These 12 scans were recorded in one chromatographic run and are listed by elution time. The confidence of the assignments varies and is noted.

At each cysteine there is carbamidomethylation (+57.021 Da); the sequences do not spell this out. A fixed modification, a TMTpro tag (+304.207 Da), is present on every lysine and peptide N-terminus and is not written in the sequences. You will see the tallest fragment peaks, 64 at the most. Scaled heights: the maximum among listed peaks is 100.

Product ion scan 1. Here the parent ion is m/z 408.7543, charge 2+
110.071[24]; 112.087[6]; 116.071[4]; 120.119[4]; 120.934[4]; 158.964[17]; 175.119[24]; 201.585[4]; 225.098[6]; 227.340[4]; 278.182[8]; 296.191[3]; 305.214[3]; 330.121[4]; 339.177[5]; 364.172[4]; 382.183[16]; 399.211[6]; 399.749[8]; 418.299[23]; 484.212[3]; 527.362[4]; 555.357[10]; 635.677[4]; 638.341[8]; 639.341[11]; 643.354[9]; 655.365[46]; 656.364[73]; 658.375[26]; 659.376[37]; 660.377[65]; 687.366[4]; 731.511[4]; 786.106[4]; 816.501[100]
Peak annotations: none
Suggested sequence: no reliable match
Neutral mass: 815.494 Da

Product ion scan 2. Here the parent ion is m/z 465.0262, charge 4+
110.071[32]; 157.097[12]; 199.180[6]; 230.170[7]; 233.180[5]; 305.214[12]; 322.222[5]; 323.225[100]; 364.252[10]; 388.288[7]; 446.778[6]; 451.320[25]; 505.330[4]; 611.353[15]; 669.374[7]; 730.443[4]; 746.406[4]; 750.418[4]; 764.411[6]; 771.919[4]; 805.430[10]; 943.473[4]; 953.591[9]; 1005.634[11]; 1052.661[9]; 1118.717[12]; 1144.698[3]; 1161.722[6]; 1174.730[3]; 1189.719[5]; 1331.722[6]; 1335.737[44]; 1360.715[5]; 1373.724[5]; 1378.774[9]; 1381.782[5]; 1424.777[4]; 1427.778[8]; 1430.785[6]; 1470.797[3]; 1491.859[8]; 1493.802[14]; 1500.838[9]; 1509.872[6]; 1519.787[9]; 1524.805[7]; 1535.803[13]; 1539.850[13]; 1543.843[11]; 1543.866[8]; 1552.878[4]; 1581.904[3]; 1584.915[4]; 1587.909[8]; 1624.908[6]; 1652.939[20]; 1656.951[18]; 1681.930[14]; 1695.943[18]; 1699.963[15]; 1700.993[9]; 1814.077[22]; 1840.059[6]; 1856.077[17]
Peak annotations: none
Suggested sequence: unknown
Neutral mass: 1856.076 Da

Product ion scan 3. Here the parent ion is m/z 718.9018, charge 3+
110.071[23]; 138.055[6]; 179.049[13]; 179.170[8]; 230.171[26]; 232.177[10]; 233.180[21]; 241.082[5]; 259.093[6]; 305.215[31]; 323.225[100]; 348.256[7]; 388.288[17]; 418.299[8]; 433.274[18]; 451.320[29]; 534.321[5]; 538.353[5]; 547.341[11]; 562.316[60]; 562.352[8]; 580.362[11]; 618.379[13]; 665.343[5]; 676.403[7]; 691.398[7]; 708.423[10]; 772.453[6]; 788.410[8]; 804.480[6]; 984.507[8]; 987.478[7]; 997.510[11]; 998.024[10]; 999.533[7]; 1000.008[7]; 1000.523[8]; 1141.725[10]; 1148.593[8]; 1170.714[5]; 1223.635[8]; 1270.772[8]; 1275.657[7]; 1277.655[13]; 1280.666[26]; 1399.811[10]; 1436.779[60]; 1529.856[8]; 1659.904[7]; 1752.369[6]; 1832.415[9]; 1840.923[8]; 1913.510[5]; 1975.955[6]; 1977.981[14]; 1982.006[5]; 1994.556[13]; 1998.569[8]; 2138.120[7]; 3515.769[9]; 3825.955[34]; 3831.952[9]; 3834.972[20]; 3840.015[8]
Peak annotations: none
Suggested sequence: none found
Neutral mass: 2153.684 Da

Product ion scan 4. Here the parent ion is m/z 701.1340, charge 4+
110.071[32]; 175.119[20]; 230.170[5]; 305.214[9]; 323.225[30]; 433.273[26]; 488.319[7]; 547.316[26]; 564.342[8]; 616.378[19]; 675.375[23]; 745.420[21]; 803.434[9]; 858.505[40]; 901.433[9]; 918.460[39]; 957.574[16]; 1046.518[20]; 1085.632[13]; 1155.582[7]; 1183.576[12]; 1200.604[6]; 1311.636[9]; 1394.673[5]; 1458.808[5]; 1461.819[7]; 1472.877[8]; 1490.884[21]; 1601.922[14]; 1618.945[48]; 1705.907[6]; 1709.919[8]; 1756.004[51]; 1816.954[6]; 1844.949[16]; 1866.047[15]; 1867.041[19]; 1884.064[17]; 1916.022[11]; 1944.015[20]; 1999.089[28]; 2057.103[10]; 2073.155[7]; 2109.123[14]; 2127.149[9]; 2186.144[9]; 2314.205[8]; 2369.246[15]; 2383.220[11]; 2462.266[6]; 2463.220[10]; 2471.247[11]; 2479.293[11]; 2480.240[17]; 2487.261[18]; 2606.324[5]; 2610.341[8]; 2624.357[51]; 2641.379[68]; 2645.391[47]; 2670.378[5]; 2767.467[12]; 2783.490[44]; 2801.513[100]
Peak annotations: none
Suggested sequence: none found
Neutral mass: 2800.507 Da

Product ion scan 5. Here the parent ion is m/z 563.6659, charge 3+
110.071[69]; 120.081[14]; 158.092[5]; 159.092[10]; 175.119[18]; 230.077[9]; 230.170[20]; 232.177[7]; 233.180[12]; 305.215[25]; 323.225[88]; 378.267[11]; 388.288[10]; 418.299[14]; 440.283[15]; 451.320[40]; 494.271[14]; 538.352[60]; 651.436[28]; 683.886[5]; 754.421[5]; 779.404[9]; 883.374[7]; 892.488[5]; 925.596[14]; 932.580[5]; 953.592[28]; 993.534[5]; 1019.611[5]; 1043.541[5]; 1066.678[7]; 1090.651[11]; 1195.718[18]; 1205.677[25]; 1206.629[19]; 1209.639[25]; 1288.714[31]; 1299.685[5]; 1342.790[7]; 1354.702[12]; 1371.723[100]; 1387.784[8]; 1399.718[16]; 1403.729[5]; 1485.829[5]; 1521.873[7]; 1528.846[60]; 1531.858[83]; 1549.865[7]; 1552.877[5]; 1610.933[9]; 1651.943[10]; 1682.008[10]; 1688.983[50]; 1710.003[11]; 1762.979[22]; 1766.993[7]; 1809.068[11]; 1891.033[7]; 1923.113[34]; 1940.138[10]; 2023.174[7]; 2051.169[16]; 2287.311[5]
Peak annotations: none
Suggested sequence: unassigned
Neutral mass: 1687.976 Da

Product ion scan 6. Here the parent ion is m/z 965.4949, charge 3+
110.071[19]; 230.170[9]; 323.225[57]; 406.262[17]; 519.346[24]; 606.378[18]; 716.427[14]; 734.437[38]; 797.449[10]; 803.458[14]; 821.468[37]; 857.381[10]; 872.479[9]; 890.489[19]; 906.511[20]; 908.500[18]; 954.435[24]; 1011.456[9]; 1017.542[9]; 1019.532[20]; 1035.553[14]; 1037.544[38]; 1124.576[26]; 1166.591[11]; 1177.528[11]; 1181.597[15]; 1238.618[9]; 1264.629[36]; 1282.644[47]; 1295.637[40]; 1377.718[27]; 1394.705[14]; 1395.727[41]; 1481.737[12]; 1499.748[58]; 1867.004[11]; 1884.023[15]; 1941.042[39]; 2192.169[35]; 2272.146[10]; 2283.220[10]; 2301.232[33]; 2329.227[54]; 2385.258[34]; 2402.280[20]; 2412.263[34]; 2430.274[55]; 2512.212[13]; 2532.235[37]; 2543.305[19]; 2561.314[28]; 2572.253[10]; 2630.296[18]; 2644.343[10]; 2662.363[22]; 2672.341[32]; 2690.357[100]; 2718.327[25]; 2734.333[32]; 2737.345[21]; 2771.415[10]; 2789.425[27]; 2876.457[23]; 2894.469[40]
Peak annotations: none
Suggested sequence: none found
Neutral mass: 2893.463 Da

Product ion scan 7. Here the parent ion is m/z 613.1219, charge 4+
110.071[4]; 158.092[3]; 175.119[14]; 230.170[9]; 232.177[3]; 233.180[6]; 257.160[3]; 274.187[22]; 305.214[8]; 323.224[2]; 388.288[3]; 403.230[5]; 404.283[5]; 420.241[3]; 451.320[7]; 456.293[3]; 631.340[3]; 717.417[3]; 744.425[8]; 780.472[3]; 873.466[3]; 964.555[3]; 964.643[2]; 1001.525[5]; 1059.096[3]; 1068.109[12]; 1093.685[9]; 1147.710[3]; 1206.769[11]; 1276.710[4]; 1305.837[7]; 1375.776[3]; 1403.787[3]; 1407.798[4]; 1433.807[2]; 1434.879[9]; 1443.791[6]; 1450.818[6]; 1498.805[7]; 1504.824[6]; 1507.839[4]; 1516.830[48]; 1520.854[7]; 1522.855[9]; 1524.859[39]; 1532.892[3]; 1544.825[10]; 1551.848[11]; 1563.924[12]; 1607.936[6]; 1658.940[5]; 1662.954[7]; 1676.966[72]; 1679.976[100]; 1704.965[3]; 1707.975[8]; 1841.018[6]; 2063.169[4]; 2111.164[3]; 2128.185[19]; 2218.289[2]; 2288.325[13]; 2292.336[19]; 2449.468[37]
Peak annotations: none
Suggested sequence: not identified
Neutral mass: 2448.458 Da

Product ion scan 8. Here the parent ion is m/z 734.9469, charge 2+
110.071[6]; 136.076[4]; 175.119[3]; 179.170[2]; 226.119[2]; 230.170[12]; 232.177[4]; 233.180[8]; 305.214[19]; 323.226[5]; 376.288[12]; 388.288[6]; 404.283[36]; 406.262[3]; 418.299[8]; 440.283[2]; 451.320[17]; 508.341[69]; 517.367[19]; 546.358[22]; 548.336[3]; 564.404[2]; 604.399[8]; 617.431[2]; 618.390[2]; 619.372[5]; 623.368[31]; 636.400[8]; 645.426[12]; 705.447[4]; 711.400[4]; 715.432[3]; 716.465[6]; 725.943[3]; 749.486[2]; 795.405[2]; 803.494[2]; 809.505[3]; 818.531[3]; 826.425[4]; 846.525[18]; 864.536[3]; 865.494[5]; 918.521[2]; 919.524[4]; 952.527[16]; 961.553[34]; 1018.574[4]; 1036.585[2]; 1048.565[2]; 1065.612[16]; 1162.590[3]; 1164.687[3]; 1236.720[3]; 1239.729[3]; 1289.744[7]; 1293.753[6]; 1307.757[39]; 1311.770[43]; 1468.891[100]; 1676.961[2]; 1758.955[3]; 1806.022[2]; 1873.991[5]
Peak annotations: none
Suggested sequence: no peptide assigned
Neutral mass: 1467.879 Da

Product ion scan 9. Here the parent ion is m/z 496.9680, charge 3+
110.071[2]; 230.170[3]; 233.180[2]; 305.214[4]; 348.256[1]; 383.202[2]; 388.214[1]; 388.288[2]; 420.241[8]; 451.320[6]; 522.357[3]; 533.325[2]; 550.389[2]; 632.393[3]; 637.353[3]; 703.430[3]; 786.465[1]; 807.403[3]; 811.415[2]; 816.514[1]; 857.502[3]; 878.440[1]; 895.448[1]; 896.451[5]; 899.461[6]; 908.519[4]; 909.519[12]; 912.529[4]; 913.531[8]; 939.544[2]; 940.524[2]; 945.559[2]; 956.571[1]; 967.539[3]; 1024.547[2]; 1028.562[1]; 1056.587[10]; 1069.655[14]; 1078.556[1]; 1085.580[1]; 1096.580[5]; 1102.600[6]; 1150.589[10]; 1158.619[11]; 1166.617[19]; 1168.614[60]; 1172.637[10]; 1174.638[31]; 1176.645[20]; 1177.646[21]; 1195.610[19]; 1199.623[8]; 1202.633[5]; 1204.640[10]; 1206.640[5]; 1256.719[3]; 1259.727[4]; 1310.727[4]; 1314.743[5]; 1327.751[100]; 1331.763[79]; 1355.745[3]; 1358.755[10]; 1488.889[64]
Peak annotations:
tag ion 305.214
b1 420.241
y1 451.320
b2 533.325
b4 703.430
y4 786.465
y6-NH3 939.544
y6 956.571
y7 1069.655
prec 1488.889
Suggested sequence: DLGLFSTK (very weak)
Neutral mass: 1487.882 Da

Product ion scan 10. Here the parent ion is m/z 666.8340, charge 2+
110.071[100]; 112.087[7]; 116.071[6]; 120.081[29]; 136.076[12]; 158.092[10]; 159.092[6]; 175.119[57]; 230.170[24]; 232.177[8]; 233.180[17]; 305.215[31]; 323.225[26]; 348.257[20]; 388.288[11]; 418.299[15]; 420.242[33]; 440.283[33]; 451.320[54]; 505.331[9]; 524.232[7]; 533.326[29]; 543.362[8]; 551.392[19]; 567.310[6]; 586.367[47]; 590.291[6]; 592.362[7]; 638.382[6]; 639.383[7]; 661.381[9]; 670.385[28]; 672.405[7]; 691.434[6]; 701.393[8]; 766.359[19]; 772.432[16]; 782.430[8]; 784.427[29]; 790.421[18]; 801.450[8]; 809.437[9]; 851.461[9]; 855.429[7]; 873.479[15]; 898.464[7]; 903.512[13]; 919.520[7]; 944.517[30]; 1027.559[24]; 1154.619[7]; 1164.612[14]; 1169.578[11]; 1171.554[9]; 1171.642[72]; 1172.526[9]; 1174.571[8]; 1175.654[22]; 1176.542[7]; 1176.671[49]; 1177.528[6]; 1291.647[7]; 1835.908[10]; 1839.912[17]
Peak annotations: none
Suggested sequence: no confident match
Neutral mass: 1331.653 Da
A peptide near this m/z would explain some peaks: NIEEILAAR, charge 2, m/z 666.89; its peaks: y1 175.119, y5 543.362, b3 661.381, y6 672.405, b4 790.421, y7 801.450, b5 903.512

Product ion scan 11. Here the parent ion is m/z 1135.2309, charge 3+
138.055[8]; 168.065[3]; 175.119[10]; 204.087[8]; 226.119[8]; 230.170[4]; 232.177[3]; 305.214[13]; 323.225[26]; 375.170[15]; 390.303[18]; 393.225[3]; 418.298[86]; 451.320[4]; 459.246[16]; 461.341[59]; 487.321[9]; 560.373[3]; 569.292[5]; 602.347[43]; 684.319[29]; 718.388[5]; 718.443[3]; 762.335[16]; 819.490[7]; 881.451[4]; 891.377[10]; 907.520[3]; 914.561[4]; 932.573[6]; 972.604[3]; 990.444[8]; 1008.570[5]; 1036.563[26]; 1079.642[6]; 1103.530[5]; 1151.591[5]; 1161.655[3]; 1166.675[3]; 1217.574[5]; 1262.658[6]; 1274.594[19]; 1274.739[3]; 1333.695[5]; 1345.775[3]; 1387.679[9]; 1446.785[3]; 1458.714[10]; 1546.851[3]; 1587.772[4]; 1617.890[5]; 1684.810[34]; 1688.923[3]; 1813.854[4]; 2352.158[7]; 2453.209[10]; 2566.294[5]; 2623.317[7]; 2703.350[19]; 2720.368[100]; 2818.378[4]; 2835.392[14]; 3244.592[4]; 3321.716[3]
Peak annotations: none
Suggested sequence: no peptide assigned
Neutral mass: 3402.671 Da

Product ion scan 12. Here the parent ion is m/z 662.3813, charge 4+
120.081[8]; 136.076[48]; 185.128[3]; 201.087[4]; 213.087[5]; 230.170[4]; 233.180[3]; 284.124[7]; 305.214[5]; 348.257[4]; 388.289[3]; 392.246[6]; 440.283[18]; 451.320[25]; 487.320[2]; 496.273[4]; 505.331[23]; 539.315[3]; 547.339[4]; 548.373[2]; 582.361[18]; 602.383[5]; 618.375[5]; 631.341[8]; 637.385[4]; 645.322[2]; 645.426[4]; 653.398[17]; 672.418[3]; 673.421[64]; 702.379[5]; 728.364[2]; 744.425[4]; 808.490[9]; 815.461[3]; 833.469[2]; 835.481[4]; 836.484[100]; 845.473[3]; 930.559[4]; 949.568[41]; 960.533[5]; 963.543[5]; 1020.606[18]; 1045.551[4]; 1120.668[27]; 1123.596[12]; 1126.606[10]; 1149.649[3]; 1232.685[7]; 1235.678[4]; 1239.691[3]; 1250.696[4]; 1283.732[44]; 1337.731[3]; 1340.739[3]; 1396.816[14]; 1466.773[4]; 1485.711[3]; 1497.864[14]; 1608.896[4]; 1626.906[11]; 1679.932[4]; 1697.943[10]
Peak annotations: none
Suggested sequence: not identified
Neutral mass: 2645.496 Da

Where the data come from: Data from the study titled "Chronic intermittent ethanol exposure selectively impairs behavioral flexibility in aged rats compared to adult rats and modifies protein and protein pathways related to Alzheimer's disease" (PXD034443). The sample material stems from Rattus norvegicus. Experimental condition: material: hippocampus; time: aged (70 weeks old at start); tmt mix: ethanol gavage and water gavage rats; fraction: 2. The digesting enzyme was trypsin. Instrument | Q Exactive HF.